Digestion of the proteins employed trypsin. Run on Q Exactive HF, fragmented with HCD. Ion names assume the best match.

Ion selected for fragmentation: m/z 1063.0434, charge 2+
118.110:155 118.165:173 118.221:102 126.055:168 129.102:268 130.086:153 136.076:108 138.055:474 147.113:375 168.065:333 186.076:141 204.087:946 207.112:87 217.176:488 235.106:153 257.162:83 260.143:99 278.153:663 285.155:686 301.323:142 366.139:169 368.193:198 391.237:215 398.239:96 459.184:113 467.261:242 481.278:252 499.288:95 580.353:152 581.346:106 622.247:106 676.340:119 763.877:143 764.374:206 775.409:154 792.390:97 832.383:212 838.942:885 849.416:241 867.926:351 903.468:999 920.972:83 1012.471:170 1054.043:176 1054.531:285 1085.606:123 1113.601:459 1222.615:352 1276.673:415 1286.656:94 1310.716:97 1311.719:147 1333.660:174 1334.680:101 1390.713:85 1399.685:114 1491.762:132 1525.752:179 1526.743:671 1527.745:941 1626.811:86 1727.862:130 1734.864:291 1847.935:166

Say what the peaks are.
y1-H2O = 129.10 | y1-NH3 = 130.09 | immonium Y = 136.08 | y1 = 147.11 | a2 = 207.11 | b2 = 235.11 | y2-H2O = 260.14 | y2 = 278.15 | y3 = 391.24 | b6 = 676.34 | b7 = 775.41 | y7 = 792.39 | y8-NH3 = 832.38 | y15²⁺ = 838.94 | y8 = 849.42 | b16²⁺ = 867.93 | b8 = 903.47 | y9 = 1012.47 | prec-H2O²⁺ = 1054.04 | prec-NH3²⁺ = 1054.53 | a10 = 1085.61 | b10 = 1113.60 | y11 = 1222.62 | b11 = 1276.67 | y12-NH3 = 1333.66 | b13 = 1390.71 | b14 = 1491.76 | b17 = 1847.94

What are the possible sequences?
#1 AYVDARVQPIYGGTNEIMK | 99%

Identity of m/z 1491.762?
At m/z 1491.762 the ion is b14, which denotes the first 14 residues (AYVDARVQPIYGGT), charge 1+.

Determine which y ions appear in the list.
y1, y2, y3, y7, y8, y9, y11 and y15.

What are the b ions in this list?
b2, b6, b7, b8, b10, b11, b13, b14, b16 and b17.